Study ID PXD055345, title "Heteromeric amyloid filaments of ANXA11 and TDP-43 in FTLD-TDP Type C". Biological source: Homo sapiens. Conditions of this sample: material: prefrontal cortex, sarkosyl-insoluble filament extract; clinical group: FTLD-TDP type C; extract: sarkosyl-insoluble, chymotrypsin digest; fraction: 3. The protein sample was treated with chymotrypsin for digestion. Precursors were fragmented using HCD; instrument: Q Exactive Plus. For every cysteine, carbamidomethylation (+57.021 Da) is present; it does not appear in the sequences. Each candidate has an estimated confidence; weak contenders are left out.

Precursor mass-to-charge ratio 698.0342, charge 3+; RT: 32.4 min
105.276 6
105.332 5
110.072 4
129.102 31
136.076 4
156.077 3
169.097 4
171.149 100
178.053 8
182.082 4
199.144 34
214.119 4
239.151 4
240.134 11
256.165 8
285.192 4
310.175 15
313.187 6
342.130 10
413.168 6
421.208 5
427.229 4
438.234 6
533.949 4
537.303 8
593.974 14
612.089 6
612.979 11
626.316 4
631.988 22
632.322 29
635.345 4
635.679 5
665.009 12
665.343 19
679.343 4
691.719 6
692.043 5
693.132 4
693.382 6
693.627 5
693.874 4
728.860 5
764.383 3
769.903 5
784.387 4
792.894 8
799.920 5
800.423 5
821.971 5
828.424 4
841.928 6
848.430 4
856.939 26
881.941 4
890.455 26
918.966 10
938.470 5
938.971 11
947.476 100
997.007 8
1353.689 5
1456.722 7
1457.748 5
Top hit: VVGGPGSGKGTQCEKIVQKY (99%)
Modified residues: only the fixed ones; Formula: C90H150N26O29S; Theoretical neutral mass: 2091.0783 Da; Explained intensity: 66%; Backbone bonds with an ion: 11 of 19; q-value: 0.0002; Source protein: Adenylate kinase isoenzyme 1 (AK1, P00568); Residues: 13-32; Species: Homo sapiens; Neutral mass: 2091.081 Da
Labelled peaks:
105.276 6 unassigned
105.332 5 unassigned
110.072 4 unassigned
129.102 31 unassigned
136.076 4 immonium Y
156.077 3 unassigned
169.097 4 unassigned
171.149 100 a2
178.053 8 unassigned
182.082 4 y1
199.144 34 b2
214.119 4 int(VGG)
239.151 4 unassigned
240.134 11 unassigned
256.165 8 b3
285.192 4 a4
310.175 15 y2
313.187 6 b4
342.130 10 unassigned
413.168 6 unassigned
421.208 5 y3-NH3
427.229 4 int(PGSGK)
438.234 6 y3
533.949 4 unassigned
537.303 8 y4
593.974 14 unassigned
612.089 6 unassigned
612.979 11 y17+++
626.316 4 unassigned
631.988 22 y18+++
632.322 29 y18+++ 13C
635.345 4 unassigned
635.679 5 unassigned
665.009 12 y19+++
665.343 19 y19+++ 13C
679.343 4 unassigned
691.719 6 unassigned
692.043 5 unassigned
693.132 4 unassigned
693.382 6 unassigned
693.627 5 unassigned
693.874 4 unassigned
728.860 5 unassigned
764.383 3 unassigned
769.903 5 y13++
784.387 4 unassigned
792.894 8 unassigned
799.920 5 unassigned
800.423 5 unassigned
821.971 5 unassigned
828.424 4 unassigned
841.928 6 y15++
848.430 4 unassigned
856.939 26 unassigned
881.941 4 y16-NH3++
890.455 26 y16++
918.966 10 y17++
938.470 5 y18-H2O++
938.971 11 y18-NH3++
947.476 100 y18++
997.007 8 y19++
1353.689 5 y11
1456.722 7 unassigned
1457.748 5 unassigned